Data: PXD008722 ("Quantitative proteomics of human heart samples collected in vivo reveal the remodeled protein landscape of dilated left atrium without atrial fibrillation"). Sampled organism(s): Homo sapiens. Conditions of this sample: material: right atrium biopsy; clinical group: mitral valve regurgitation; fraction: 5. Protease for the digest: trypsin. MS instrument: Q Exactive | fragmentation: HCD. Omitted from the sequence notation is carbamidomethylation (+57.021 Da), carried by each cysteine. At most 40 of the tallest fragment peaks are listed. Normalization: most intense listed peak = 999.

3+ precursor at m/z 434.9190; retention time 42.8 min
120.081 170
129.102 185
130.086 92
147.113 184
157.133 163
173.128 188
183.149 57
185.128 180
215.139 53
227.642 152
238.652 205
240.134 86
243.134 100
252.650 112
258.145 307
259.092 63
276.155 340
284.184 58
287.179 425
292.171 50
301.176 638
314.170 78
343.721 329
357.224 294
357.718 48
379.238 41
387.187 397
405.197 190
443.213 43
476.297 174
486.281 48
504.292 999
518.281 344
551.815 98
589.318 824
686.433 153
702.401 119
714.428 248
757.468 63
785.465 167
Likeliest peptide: SLRFPLALEEK
P(correct): 0.99
PTMs: none
Chemical formula: C60H99N15O17
Theoretical neutral mass: 1301.7343 Da
Precursor error: +0.6 ppm
Share of listed intensity explained: 84%
Bond coverage: 9 of 10
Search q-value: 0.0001
Neutral mass: 1301.735 Da
Order taken from the database: S1-L2
Assignments:
120.081 170 immonium F
129.102 185 y1-H2O
130.086 92 y1-NH3
147.113 184 y1
157.133 163 internal LA-CO
173.128 188 a2
183.149 57 none
185.128 180 internal LA
215.139 53 internal LE-CO
227.642 152 none
238.652 205 none
240.134 86 none
243.134 100 internal LE
252.650 112 b4++
258.145 307 y2-H2O
259.092 63 internal EE
276.155 340 y2
284.184 58 none
287.179 425 none
292.171 50 b5-H2O++
301.176 638 b5++
314.170 78 internal ALE
343.721 329 none
357.224 294 b3
357.718 48 b6++
379.238 41 none
387.187 397 y3-H2O
405.197 190 y3
443.213 43 internal ALEE
476.297 174 a4
486.281 48 b4-H2O
504.292 999 b4
518.281 344 y4
551.815 98 y9++
589.318 824 y5
686.433 153 a6
702.401 119 y6
714.428 248 b6
757.468 63 a7
785.465 167 b7